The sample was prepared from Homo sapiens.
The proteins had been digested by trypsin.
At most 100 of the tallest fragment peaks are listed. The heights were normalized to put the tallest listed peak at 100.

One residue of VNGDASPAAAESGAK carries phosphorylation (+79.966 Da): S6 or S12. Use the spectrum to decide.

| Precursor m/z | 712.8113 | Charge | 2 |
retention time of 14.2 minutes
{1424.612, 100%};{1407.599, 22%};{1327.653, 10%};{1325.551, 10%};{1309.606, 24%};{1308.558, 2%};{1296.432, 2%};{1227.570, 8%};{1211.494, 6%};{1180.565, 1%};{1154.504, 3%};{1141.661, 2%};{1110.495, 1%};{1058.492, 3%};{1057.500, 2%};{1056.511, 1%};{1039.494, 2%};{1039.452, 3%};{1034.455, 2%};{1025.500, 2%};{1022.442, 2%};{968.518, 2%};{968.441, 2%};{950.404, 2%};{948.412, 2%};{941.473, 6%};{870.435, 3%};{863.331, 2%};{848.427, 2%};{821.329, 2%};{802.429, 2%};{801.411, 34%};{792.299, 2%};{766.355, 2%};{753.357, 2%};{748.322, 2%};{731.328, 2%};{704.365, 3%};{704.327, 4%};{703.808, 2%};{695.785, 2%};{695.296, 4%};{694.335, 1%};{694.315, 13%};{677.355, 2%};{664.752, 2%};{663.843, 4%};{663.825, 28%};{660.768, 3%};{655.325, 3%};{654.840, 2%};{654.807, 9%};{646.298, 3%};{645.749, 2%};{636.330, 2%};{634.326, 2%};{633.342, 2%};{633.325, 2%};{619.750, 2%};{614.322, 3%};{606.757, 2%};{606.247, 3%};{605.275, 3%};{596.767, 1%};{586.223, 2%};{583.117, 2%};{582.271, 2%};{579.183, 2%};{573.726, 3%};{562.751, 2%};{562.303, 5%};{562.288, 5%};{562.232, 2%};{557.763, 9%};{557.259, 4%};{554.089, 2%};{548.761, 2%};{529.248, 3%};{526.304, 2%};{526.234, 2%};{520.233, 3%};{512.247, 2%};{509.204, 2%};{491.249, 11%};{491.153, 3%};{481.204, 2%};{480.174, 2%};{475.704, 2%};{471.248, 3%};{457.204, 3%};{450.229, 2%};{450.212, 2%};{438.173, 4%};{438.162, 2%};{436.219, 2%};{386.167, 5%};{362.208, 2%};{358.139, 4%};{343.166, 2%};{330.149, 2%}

Take y5+ at 491.249, y6+ at 562.288 and y9+ at 801.411: this evidence fits S6 and not S12. The peptide is VNGDAS[+79.9663]PAAAESGAK, with the modification on S6.

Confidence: very high, 99%
Peak annotations:
362.208 y4+
491.249 y5+
562.288 y6+
633.325 y7+
704.365 y8+
801.411 y9+
1039.452 y11+
520.233 y11++
1211.494 y13+
606.247 y13++
1325.551 y14+
386.167 b4+
457.204 b5+
792.299 b8+
863.331 b9+
870.435 y10-H3PO4+
950.404 y10-H2O+
475.704 y10-H2O++
941.473 y11-H3PO4+
1022.442 y11-NH3+
471.248 y11-H3PO4++
1056.511 y12-H3PO4+
557.259 y13-H3PO4++
1227.570 y14-H3PO4+
526.234 b6-H3PO4+
694.315 b8-H3PO4+
663.825 parent-H3PO4++
703.808 parent-H2O++
1424.612 parent+
343.166 internal AAAE
358.139 internal NGDA